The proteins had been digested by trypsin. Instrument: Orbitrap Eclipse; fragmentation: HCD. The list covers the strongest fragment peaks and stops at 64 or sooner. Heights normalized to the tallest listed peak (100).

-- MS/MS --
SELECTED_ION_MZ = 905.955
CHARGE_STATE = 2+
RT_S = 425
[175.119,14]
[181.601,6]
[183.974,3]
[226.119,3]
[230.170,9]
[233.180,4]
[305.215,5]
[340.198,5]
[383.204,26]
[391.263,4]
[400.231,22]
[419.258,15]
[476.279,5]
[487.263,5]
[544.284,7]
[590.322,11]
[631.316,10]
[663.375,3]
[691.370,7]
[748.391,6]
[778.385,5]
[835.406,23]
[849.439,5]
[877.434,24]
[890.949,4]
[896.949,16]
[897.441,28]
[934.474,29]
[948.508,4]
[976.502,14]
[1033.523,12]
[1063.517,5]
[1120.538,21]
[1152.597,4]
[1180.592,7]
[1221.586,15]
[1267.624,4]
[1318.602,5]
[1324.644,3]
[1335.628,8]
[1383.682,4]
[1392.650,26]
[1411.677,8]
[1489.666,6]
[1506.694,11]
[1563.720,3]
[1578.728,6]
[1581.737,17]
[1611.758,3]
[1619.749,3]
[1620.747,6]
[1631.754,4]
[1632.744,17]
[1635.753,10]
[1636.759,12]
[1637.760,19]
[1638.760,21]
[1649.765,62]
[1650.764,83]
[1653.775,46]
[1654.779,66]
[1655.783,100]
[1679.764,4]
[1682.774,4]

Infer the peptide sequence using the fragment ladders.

The neutral mass is 1809.895 Da for the 2+ precursor at m/z 905.955.

y ladder from the C-terminus, baseline water + proton = 19.018:
y1 175.119: +156.101 = R
y? 400.231: +225.112 = a gap that could be P + Q
y? 487.263: +87.032 = S
y? 544.284: +57.021 = G
y? 631.316: +87.032 = S
y? 778.385: +147.069 = F
y? 835.406: +57.021 = G
y? 934.474: +99.068 = V
y? 1063.517: +129.043 = E
y? 1120.538: +57.021 = G
y? 1221.586: +101.048 = T
y? 1335.628: +114.042 = N
y? 1392.650: +57.022 = G
Step from the last y ion to MH+: 418.25 = N with the terminal +304.21

b ladder (N-terminus first), start = proton (1.007):
b1 419.258: +418.251 = N with the terminal +304.21
b2 476.279: +57.021 = G
b3 590.322: +114.043 = N
b4 691.370: +101.048 = T
b5 748.391: +57.021 = G
b6 877.434: +129.043 = E
b7 976.502: +99.068 = V
b8 1033.523: +57.021 = G
b9 1180.592: +147.069 = F
b10 1267.624: +87.032 = S
b11 1324.644: +57.020 = G
b12 1411.677: +87.033 = S

Reading, N- to C-terminus: [+304.2071]-NGNTGEVGFSGS[225.112]R (unresolved stretches are given as masses).

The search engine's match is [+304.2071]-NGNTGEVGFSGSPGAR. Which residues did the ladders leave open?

- PGA: calculated 225.111, observed 225.112
Calculated mass 1809.893 Da; observed 1809.895 Da.

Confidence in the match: almost certain, 99%
Explained peaks: 175.119 y1, 400.231 y4, 487.263 y5, 544.284 y6, 631.316 y7, 778.385 y8, 835.406 y9, 934.474 y10, 1063.517 y11, 1120.538 y12, 1221.586 y13, 1335.628 y14, 1392.650 y15, 419.258 b1, 476.279 b2, 590.322 b3, 691.370 b4, 748.391 b5, 877.434 b6, 976.502 b7, 1033.523 b8, 1180.592 b9, 1267.624 b10, 1324.644 b11, 1411.677 b12, 383.204 y4-NH3, 1318.602 y14-NH3, 1619.749 b15-NH3, 391.263 a1, 663.375 a4, 849.439 a6, 948.508 a7, 1152.597 a9, 1383.682 a12, 896.949 precursor-H2O++, 897.441 precursor-NH3++, 226.119 internal PGA, 305.215 tag ion, 1620.747 b15-NH3 isotope